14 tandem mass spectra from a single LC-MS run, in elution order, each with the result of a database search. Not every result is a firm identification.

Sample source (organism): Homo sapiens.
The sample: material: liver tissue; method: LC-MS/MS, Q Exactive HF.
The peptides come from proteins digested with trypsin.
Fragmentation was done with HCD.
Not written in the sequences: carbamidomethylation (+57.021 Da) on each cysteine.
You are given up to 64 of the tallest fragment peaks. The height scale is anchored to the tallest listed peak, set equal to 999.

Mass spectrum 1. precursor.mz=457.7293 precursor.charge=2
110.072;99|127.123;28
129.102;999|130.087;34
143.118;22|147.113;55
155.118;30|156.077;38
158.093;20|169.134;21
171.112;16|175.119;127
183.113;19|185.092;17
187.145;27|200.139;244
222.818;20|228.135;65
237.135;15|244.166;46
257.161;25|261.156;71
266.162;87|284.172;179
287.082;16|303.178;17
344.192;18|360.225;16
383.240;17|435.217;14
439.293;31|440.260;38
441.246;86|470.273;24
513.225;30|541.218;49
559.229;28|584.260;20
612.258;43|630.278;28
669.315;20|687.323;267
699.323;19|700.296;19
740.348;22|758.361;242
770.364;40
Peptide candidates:
* [Carbamyl]-IAGCSVHK - 99%
Explained peaks:
129.102 → a1
687.323 → y6
200.139 → a2
758.361 → y7
284.172 → y2
110.072 → immonium H
266.162 → y2-H2O
228.135 → b2
147.113 → y1
130.087 → y1-NH3
257.161 → a3
470.273 → y4
740.348 → y7-H2O
669.315 → y6-H2O
383.240 → y3
237.135 → internal VH

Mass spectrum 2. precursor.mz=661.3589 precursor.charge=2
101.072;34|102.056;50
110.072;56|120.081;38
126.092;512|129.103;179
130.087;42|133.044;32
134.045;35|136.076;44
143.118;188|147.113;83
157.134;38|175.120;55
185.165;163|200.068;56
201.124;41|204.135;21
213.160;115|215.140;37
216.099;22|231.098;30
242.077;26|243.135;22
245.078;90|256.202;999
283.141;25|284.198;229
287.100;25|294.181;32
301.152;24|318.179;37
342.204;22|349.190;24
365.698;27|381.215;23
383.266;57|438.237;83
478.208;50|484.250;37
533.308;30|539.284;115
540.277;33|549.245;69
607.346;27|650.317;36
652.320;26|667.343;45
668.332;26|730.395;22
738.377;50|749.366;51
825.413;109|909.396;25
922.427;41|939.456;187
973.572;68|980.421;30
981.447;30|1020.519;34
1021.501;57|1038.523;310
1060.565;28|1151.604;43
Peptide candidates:
* [Acetyl]-KIVNSAQTGSFK - 75%
* K[Acetyl]IVNSAQTGSFK - 25%
Positional isomers that this scan does not fully resolve.
Explained peaks (top candidate):
256.202 → a2
1038.523 → y10
284.198 → b2
143.118 → a1
939.456 → y9
129.103 → y1-H2O
185.165 → internal IV-CO
539.284 → y5
213.160 → internal IV
825.413 → y8
147.113 → y1
438.237 → y4
1021.501 → y10-NH3
383.266 → b3
738.377 → y7
667.343 → y6
1151.604 → y11
130.087 → y1-NH3
922.427 → y9-NH3
120.081 → immonium F
650.317 → y6-NH3
1020.519 → y10-H2O
101.072 → immonium Q
294.181 → y2
283.141 → internal VNS-H2O
301.152 → internal VNS
381.215 → y3

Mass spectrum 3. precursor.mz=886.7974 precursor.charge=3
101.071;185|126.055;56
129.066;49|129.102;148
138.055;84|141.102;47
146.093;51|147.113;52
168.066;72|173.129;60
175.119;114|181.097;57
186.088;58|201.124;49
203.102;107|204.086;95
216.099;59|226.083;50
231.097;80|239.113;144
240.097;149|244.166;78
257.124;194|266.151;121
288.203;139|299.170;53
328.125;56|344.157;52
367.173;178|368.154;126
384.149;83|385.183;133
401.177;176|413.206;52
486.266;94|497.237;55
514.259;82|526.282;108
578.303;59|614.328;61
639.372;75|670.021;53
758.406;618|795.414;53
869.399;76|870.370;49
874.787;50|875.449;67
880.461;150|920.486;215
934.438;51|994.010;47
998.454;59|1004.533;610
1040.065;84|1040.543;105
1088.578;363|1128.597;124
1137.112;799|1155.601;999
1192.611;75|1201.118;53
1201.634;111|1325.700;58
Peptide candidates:
* QQQPPAPAPAAQGTSSRPQASALELR picked at isotope +1 - 90%
Explained peaks:
1137.112 → y23(2+)
758.406 → y23(3+)
1004.533 → y20(2+)
1088.578 → y22(2+)
920.486 → y18(2+)
257.124 → b2
101.071 → a1
367.173 → b3-H2O
880.461 → precursor-H2O(3+)
240.097 → b2-NH3
239.113 → b2-H2O
288.203 → y2
385.183 → b3
368.154 → b3-NH3
1128.597 → y23-NH3(2+)
266.151 → internal PPA
175.119 → y1
1192.611 → y24-NH3(2+)
186.088 → internal QG

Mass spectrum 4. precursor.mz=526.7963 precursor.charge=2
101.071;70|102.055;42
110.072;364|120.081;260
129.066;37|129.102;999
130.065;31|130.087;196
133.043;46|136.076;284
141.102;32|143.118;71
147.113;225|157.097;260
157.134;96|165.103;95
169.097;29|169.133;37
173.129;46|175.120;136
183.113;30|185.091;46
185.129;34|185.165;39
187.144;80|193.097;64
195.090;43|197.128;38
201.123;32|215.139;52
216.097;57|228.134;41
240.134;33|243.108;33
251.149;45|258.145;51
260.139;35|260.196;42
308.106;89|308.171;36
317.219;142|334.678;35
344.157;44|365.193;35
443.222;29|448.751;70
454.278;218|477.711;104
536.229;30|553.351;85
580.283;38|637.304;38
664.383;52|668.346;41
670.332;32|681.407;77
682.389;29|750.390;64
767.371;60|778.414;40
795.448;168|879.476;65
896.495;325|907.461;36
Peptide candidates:
* [Carbamyl]-ITNQVHGLK - 99%
Explained peaks:
129.102 → a1
110.072 → immonium H
896.495 → y8
157.097 → b1
147.113 → y1
454.278 → y4
130.087 → y1-NH3
795.448 → y7
317.219 → y3
553.351 → y5
681.407 → y6
101.071 → immonium Q
448.751 → y8(2+)
879.476 → y8-NH3
216.097 → internal TN
664.383 → y6-NH3
258.145 → b2
344.157 → internal TNQ
195.090 → internal HG
260.196 → y2
228.134 → internal QV
778.414 → y7-NH3
308.171 → internal HGL
365.193 → internal QVH
240.134 → b2-H2O
243.108 → internal NQ
443.222 → internal TNQV

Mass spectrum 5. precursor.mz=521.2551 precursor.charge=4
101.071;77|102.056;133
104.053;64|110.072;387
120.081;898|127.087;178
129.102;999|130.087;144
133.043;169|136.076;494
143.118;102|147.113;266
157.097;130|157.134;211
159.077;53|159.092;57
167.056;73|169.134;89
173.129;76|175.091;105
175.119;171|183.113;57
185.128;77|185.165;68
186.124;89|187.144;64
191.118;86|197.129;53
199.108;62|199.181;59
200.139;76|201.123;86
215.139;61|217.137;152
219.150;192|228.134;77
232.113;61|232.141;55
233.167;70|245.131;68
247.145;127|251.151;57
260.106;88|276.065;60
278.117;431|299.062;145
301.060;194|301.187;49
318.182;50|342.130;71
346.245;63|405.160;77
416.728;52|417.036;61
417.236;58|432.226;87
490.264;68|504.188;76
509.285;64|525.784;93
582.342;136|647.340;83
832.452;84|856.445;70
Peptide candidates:
* VFANPEDCVAFGKGEN[Deamidated]AKK - 99%
Explained peaks:
129.102 → y1-H2O
120.081 → immonium F
147.113 → y1
219.150 → a2
133.043 → immonium C(cam)
130.087 → y1-NH3
102.056 → immonium E
247.145 → b2
525.784 → y10(2+)
432.226 → b4
832.452 → y8
647.340 → y6
342.130 → internal PED
490.264 → y9(2+)
346.245 → y3
416.728 → y8(2+)
318.182 → b3

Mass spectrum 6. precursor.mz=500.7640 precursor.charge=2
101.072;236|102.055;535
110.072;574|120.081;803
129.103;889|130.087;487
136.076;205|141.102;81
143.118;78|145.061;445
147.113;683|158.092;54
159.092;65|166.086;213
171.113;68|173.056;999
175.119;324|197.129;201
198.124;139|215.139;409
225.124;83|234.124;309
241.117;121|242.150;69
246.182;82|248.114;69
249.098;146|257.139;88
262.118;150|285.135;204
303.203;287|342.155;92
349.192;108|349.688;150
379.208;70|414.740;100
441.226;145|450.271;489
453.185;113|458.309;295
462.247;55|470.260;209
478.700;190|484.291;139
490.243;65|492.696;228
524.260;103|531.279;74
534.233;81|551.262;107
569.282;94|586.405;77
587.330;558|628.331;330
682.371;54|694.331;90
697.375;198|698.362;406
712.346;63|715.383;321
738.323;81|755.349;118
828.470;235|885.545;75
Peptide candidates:
* [Carbamyl]-EIQHFGVK - 99%
Explained peaks:
173.056 → b1
129.103 → y1-H2O
120.081 → immonium F
147.113 → y1
110.072 → immonium H
587.330 → y5
102.055 → immonium E
450.271 → y4
130.087 → y1-NH3
145.061 → a1
698.362 → y6-NH3
715.383 → y6
303.203 → y3
101.072 → immonium Q
828.470 → y7
285.135 → internal HF
349.688 → y6-NH3(2+)
441.226 → internal HFGV
755.349 → b6
551.262 → b4
414.740 → y7(2+)
342.155 → internal HFG
257.139 → internal HF-CO
246.182 → y2
534.233 → b4-NH3
738.323 → b6-NH3
379.208 → internal IQH
242.150 → internal IQ

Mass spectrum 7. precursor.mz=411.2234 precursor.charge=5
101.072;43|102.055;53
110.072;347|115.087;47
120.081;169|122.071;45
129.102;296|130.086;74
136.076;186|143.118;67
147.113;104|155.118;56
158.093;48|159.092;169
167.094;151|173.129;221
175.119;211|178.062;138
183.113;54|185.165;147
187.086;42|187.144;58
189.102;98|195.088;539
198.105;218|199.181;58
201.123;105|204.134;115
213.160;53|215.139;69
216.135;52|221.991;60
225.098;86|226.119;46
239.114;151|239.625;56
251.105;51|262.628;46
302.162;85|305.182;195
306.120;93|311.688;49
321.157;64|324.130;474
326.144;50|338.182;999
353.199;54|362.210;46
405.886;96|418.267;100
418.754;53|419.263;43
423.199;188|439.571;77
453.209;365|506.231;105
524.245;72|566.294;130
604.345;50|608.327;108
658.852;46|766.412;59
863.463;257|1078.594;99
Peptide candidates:
* GHEVTVLTHSKPSLIDYR - 99%
Explained peaks:
338.182 → y2
195.088 → b2
324.130 → b3
453.209 → y3
110.072 → immonium H
863.463 → y7
173.129 → internal VT-CO
175.119 → y1
423.199 → b4
136.076 → immonium Y
167.094 → a2
239.114 → internal TH
185.165 → internal VL-CO
566.294 → y4
608.327 → y10(2+)
201.123 → internal VT
506.231 → b5-H2O
1078.594 → y9
405.886 → y10(3+)
306.120 → b3-H2O
225.098 → internal HS
439.571 → y11(3+)
524.245 → b5
215.139 → internal LT
321.157 → y2-NH3
766.412 → y6
187.144 → internal LT-CO
183.113 → internal VT-H2O
213.160 → internal VL
102.055 → immonium E
216.135 → internal SK
326.144 → internal THS
158.093 → y1-NH3
658.852 → y11(2+)
262.628 → b5(2+)

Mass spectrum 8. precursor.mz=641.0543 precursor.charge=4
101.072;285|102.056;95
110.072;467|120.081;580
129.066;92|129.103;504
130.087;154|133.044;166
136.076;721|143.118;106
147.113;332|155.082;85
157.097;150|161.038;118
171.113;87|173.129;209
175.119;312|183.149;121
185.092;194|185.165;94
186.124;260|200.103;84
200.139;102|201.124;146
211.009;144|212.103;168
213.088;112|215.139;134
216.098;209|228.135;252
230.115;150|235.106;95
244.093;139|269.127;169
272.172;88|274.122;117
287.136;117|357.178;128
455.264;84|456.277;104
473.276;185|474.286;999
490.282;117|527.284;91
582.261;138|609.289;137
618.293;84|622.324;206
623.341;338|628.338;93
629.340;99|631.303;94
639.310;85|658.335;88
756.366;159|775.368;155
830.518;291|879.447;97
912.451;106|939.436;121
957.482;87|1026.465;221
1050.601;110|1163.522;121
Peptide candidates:
* VQELGPDCILCIHSTTSCFAPR - 90%
Explained peaks:
120.081 → immonium F
110.072 → immonium H
175.119 → y1
101.072 → immonium Q
228.135 → b2
1026.465 → y9
133.044 → immonium C(cam)
775.368 → y13(2+)
582.261 → y10(2+)
357.178 → b3
939.436 → y8
1163.522 → y10
490.282 → y4
200.139 → a2
102.056 → immonium E
527.284 → b5
272.172 → y2

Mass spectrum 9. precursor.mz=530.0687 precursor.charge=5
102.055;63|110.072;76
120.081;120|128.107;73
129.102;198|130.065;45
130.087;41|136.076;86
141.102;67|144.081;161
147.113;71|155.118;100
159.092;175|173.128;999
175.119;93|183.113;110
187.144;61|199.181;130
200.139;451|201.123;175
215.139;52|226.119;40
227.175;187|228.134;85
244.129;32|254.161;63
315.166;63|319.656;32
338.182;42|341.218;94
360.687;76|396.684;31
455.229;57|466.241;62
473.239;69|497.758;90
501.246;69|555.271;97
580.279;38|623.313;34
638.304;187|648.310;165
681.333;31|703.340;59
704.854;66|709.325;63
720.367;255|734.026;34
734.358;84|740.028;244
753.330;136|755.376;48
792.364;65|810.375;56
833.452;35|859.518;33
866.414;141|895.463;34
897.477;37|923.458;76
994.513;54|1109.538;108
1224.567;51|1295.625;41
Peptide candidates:
* SINLPRPDNETLWDKLDHYYR picked at isotope +1 - 90%
Explained peaks:
173.128 → a2
200.139 → internal IN-CO
740.028 → y17(3+)
638.304 → y4
201.123 → b2
159.092 → immonium W
648.310 → y9(2+)
866.414 → y6
753.330 → y5
183.113 → b2-H2O
1109.538 → y8
555.271 → y8(2+)
341.218 → internal INL
175.119 → y1
497.758 → y7(2+)
136.076 → immonium Y
228.134 → internal IN
110.072 → immonium H
501.246 → y3
704.854 → y10(2+)
102.055 → immonium E
254.161 → internal PR
709.325 → internal PRPDNE
315.166 → b3
466.241 → internal PRPD
187.144 → internal TL-CO
994.513 → y7
215.139 → internal TL
755.376 → y11(2+)
338.182 → y2
1295.625 → y9
319.656 → y4(2+)
244.129 → internal DK

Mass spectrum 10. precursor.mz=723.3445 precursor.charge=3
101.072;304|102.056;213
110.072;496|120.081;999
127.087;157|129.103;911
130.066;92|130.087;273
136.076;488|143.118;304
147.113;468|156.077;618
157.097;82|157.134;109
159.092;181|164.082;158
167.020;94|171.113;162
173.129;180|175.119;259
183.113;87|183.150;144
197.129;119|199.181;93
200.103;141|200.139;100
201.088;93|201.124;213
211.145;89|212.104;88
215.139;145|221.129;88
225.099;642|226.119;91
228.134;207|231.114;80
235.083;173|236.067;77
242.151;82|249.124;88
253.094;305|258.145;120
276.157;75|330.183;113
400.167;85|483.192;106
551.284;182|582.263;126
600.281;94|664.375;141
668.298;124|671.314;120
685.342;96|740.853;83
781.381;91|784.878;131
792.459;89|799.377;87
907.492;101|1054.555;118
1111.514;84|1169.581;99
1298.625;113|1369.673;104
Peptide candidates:
* N[Deamidated]HFTVAQAEDFDKLFQEK - 90%
Explained peaks:
120.081 → immonium F
129.103 → y1-H2O
225.099 → a2
110.072 → immonium H
147.113 → y1
253.094 → b2
101.072 → immonium Q
143.118 → internal VA-CO
130.087 → y1-NH3
201.124 → internal TV
102.056 → immonium E
551.284 → y4
173.129 → internal TV-CO
235.083 → b2-H2O
171.113 → internal VA
664.375 → y5
200.103 → internal AQ
784.878 → y13(2+)
582.263 → b5-H2O
258.145 → y2-H2O
671.314 → b6
1054.555 → y8
1298.625 → y10
483.192 → b4-H2O
1369.673 → y11
907.492 → y7
1169.581 → y9
685.342 → y11(2+)
600.281 → b5
201.088 → internal AE
130.066 → y2-NH3(2+)
792.459 → y6
249.124 → internal FT
221.129 → internal FT-CO
183.113 → internal TV-H2O
799.377 → b7
400.167 → b3
740.853 → y12-NH3(2+)
231.114 → internal FT-H2O
236.067 → b2-NH3
276.157 → y2

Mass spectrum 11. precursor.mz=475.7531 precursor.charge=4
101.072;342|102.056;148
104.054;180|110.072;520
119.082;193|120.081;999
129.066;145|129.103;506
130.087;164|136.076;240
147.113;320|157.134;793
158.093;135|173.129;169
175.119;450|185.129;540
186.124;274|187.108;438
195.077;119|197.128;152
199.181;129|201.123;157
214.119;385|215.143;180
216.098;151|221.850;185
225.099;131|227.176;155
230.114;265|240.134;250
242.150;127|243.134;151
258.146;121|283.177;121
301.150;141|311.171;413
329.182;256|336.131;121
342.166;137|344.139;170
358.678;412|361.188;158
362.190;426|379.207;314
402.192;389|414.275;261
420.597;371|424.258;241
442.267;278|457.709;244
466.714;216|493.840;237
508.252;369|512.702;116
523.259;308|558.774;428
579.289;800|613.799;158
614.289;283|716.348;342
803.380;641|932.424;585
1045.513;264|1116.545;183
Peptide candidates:
* LAGSLLTQALESHAEGFR - 99%
Explained peaks:
120.081 → immonium F
579.289 → y5
157.134 → a2
803.380 → y7
932.424 → y8
185.129 → b2
110.072 → immonium H
175.119 → y1
558.774 → y10(2+)
311.171 → b4-H2O
358.678 → y6(2+)
402.192 → y7(2+)
508.252 → y4
716.348 → y6
101.072 → immonium Q
379.207 → y3
523.259 → y9(2+)
614.289 → y11-NH3(2+)
442.267 → b5
230.114 → internal TQ
1045.513 → y9
329.182 → b4
240.134 → internal GSL-H2O
457.709 → y8-H2O(2+)
424.258 → b5-H2O
466.714 → y8(2+)
1116.545 → y10
173.129 → internal SL-CO
613.799 → y11-H2O(2+)
201.123 → internal SL
227.176 → internal LL
243.134 → internal LE
216.098 → internal AGS
102.056 → immonium E
129.066 → internal AG
301.150 → internal TQA
158.093 → y1-NH3
225.099 → internal SH
199.181 → internal LL-CO
242.150 → b3
258.146 → internal GSL

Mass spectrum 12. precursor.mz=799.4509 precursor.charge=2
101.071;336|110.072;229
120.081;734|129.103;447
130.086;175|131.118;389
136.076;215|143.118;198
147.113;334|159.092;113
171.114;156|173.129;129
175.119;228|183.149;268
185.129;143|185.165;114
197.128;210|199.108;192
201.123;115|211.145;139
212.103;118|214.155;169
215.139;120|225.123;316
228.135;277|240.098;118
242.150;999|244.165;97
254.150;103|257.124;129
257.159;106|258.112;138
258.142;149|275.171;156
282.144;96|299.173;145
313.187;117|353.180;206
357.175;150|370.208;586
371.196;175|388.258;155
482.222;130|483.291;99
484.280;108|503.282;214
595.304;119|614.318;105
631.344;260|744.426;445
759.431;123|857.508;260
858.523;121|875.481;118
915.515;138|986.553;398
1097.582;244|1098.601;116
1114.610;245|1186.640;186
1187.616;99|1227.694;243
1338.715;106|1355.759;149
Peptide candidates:
* IQQLQEILQDLQK picked at isotope +1 - 90%
Explained peaks:
242.150 → b2
370.208 → b3
129.103 → y1-H2O
744.426 → y6
986.553 → y8
101.071 → immonium Q
147.113 → y1
225.123 → b2-NH3
631.344 → y5
857.508 → y7
1114.610 → y9
1097.582 → y9-NH3
1227.694 → y10
503.282 → y4
353.180 → b3-NH3
130.086 → y1-NH3
214.155 → a2
275.171 → y2
388.258 → y3
357.175 → internal LQD
1355.759 → y11
258.142 → y2-NH3
257.124 → internal QQ
484.280 → internal LQEI
257.159 → y2-H2O
1338.715 → y11-NH3
614.318 → y5-NH3
483.291 → b4

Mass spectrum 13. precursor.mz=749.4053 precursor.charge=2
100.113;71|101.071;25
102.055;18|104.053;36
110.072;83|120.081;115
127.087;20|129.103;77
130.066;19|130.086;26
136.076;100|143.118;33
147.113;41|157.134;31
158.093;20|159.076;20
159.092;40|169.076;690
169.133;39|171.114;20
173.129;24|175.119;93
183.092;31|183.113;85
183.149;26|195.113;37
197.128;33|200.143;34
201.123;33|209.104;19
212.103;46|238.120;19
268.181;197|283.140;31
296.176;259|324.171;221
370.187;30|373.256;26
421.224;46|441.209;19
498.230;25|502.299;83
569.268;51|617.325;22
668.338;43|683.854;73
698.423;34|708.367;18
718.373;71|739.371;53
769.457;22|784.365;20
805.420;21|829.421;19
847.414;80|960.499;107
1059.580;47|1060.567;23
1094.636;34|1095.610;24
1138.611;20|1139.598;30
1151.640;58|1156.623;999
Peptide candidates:
* [Acetyl]-LWPVLETDEVVR - 99%
Explained peaks:
1156.623 → y10
324.171 → b2-H2O
960.499 → y8
175.119 → y1
502.299 → y4
847.414 → y7
718.373 → y6
421.224 → b3-H2O
159.092 → immonium W
169.133 → internal PV-CO
197.128 → internal PV
1139.598 → y10-NH3
373.256 → y3
617.325 → y5
1138.611 → y10-H2O
158.093 → y1-NH3
102.055 → immonium E

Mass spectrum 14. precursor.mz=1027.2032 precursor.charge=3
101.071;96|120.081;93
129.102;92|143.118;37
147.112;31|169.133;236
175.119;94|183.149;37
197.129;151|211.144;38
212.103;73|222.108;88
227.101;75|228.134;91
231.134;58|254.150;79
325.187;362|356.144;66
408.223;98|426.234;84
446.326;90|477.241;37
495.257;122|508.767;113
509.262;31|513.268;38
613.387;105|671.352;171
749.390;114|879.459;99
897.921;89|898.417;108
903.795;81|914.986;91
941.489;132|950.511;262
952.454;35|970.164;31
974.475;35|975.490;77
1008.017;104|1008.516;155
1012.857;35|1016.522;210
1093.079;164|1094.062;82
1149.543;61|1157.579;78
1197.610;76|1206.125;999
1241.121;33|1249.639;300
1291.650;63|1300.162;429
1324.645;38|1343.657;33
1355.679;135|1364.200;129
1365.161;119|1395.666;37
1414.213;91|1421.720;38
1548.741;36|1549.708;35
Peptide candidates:
* [Carbamyl]-LPVQTSPEGLDAAFIGVPLDTGTSNRPGAR - 99%
Explained peaks:
1206.125 → y24(2+)
1300.162 → y26(2+)
325.187 → internal PVQ
1249.639 → y25(2+)
950.511 → y19(2+)
169.133 → internal PV-CO
1016.522 → y10
671.352 → y13(2+)
1093.079 → y22(2+)
1008.516 → y20(2+) isotope
197.129 → internal PV
1355.679 → y27-NH3(2+)
941.489 → y19-H2O(2+)
1364.200 → y27(2+)
749.390 → y15(2+)
508.767 → y10(2+)
1008.017 → y20(2+)
879.459 → y17(2+)
101.071 → immonium Q
175.119 → y1
120.081 → immonium F
129.102 → a1
228.134 → internal VQ
914.986 → y18(2+)
426.234 → internal PVQT
254.150 → b2
1157.579 → y23(2+)
1197.610 → y24-NH3(2+)
227.101 → internal PE
1291.650 → y26-NH3(2+)
513.268 → internal PVQTS
211.144 → internal PL
1324.645 → y13-NH3
183.149 → internal PL-CO
1241.121 → y25-NH3(2+)